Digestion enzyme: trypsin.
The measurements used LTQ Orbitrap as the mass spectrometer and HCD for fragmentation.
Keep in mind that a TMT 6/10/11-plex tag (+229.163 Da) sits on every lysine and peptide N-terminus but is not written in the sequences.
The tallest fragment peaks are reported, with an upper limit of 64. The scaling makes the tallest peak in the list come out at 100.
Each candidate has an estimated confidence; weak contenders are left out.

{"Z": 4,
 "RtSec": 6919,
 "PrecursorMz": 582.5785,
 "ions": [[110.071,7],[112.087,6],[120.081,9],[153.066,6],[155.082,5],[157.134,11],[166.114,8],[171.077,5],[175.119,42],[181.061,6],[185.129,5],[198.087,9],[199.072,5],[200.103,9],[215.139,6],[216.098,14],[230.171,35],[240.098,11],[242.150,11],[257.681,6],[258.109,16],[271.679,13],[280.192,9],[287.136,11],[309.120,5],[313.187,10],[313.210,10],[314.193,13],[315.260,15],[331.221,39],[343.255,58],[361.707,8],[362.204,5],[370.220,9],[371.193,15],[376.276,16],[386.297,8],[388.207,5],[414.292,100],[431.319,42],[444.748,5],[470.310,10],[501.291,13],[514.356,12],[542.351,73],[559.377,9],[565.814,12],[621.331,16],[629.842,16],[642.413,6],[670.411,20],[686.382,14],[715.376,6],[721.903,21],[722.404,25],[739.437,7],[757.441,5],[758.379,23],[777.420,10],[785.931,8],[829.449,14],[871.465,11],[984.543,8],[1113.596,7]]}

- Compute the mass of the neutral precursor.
  Computed: 2326.285 Da. Method: (m/z − 1.00728) × 4.

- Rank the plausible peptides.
    LAQQSQALQELISELDRR (confidence 0.99)

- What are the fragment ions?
  112.087: imm(R-NH3)
157.134: int(AL-CO)
166.114: y2++
175.119: y1
185.129: int(AL)
198.087: int(QS-H2O)
200.103: int(AQ)
216.098: int(QS)
230.171: intact tag
240.098: int(QE-H2O)
242.150: int(LQ)
258.109: int(QE)
287.136: int(SQA)
313.187: int(QAL)
313.210: y2-H2O
314.193: y2-NH3
315.260: a1
331.221: y2
343.255: b1
371.193: int(LQE)
386.297: a2
388.207: y6++
414.292: b2
444.748: y7++
501.291: y8++
514.356: a3
542.351: b3
565.814: y9++
621.331: y10-NH3++
629.842: y10++
642.413: a4
670.411: b4
686.382: y11++
721.903: y12++
722.404: y12++ 13C
739.437: b5-H2O
757.441: b5
758.379: y6-NH3
777.420: y13-NH3++
785.931: y13++
829.449: y14++
871.465: y7-NH3
984.543: y8-NH3
1113.596: y9-NH3

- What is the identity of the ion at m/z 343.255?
  m/z 343.255, ion b1, the first residue (L), charge 1+.

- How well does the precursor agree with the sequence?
  Referenced to the computed m/z of 582.5775, the error is +1.8 ppm.

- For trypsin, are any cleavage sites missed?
  1, on the C-terminal side of R17.

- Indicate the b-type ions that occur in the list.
  b1, b2, b3, b4 and b5.